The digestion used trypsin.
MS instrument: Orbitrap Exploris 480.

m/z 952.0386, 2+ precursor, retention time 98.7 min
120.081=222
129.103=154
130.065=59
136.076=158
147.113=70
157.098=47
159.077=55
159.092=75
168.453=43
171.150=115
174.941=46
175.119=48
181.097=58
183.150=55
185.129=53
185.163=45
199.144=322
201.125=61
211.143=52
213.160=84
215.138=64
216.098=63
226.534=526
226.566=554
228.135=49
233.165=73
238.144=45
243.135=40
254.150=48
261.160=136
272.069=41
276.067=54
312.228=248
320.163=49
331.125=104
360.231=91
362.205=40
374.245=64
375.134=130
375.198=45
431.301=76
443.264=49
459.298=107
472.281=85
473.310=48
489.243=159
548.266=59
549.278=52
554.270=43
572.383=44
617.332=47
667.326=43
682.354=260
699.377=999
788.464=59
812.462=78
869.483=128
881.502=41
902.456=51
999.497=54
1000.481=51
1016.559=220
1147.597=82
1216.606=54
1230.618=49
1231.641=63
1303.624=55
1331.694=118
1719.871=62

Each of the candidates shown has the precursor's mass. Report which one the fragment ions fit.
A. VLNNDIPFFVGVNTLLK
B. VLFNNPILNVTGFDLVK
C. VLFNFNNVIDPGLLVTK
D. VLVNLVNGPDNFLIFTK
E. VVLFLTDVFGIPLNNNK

E (VVLFLTDVFGIPLNNNK).

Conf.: 0.99
Annotated peaks: 699.377 is y6+, 199.144 is b2+, 682.354 is y6-NH3+, 312.228 is b3+, 120.081 is imm(F), 1016.559 is y9+, 489.243 is y4+, 129.103 is y1-H2O+, 261.160 is y2+, 869.483 is y8+, 1331.694 is y12+, 171.150 is a2+, 459.298 is b4+, 360.231 is int. VLF, 213.160 is int. VL, 812.462 is y7+, 431.301 is a4+, 147.113 is y1+, 374.245 is int. LFL, 215.138 is int. LT, 788.464 is b7+, 183.150 is int. IP-CO, 211.143 is int. IP, 228.135 is int. LN, 473.310 is int. VLFL, 185.163 is int. VL-CO, 375.198 is y3+, 572.383 is b5+, 362.205 is int. FLT